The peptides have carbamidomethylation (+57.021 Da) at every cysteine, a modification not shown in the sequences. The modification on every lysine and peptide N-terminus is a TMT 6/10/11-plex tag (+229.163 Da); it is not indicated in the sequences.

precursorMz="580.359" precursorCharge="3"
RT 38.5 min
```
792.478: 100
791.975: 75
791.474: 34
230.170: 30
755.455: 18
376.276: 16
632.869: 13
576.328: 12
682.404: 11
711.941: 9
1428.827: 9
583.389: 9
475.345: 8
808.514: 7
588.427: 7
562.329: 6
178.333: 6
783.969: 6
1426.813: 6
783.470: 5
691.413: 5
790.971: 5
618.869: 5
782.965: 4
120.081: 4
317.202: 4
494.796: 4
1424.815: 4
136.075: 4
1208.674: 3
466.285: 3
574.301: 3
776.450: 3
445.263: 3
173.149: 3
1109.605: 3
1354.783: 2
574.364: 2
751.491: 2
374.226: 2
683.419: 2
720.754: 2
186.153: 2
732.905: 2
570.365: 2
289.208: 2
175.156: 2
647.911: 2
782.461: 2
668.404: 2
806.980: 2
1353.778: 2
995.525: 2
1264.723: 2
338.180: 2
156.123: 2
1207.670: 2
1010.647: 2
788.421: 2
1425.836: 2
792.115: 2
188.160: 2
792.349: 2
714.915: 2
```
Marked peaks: {"376.28": "y1", "475.35": "y2", "588.43": "y3", "751.49": "y4", "808.51": "y5", "583.39": "y6++", "647.91": "y7++", "711.94": "y9++", "317.20": "b1", "374.23": "b2", "445.26": "b3", "574.30": "b4", "466.29": "b5++", "494.80": "b6++", "576.33": "b7++", "1264.72": "b8", "632.87": "b8++", "682.40": "b9++", "289.21": "a1", "136.08": "Imm-Y", "230.17": "tag ion"}
Putative IDs:
#1 SGAEKGYLVK: 0.99
Calculated mass: 1738.0598 Da
Backbone bonds with an ion: 9 of 9
Protein's organism: Homo sapiens
Precursor neutral mass: 1738.055 Da

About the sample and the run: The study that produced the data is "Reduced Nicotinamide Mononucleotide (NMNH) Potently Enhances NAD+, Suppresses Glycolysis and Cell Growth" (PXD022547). The analysed material came from Homo sapiens. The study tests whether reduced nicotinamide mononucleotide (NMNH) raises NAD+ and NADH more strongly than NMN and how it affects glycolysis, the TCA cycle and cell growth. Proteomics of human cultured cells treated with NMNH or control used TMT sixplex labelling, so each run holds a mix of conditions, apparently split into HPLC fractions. Recorded for this sample: material: cultured cells. Digestion: trypsin. Data were collected with HCD fragmentation on Orbitrap Fusion Lumos.